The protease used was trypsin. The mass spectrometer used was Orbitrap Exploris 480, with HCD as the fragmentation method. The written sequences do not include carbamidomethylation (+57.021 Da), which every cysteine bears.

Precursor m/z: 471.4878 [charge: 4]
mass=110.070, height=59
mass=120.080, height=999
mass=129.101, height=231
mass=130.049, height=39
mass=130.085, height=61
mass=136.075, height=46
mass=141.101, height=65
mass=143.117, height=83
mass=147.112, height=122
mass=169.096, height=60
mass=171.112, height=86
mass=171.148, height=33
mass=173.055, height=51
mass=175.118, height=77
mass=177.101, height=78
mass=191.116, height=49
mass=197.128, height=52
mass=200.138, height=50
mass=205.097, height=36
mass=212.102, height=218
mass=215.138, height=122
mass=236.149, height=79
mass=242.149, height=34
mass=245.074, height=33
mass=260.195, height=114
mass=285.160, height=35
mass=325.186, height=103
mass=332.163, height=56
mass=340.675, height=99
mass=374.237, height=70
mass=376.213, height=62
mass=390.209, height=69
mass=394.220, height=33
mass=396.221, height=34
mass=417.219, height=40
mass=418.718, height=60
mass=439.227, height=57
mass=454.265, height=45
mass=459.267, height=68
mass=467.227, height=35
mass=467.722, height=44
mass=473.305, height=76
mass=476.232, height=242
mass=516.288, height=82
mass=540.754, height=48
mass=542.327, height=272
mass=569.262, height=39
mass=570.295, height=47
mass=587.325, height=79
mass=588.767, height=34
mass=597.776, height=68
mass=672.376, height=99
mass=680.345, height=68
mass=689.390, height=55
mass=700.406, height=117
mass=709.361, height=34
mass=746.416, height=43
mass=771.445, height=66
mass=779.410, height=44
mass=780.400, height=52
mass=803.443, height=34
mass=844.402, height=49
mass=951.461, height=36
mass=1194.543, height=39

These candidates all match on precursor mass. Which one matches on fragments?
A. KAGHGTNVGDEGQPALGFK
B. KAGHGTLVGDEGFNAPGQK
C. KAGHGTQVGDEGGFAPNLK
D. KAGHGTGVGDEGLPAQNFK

(C)

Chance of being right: 0.99
Ions assigned: 110.07 = imm H | 120.08 = b3-H2O^2+ | 129.10 = y1-H2O | 130.09 = y1-NH3 | 141.10 = internal AP-CO | 147.11 = y1 | 169.10 = internal AP | 173.06 = internal GD | 177.10 = internal GF-CO | 200.14 = b2 | 205.10 = internal GF | 212.10 = internal PN | 236.15 = y4^2+ | 245.07 = internal DE | 260.20 = y2 | 325.19 = internal PNL | 332.16 = b7-NH3^2+ | 340.68 = b7^2+ | 374.24 = y3 | 390.21 = b8^2+ | 394.22 = b4 | 396.22 = internal APNL | 418.72 = b9^2+ | 454.27 = y4-NH3 | 467.23 = precursor-NH3^4+ | 467.72 = b10-NH3^2+ | 476.23 = b10^2+ | 540.75 = b11^2+ | 542.33 = y5 | 569.26 = b12^2+ | 588.77 = b13-H2O^2+ | 597.78 = b13^2+ | 680.35 = b7 | 689.39 = y6 | 746.42 = y7 | 779.41 = b8 | 803.44 = y8 | 951.46 = b10 | 1194.54 = b13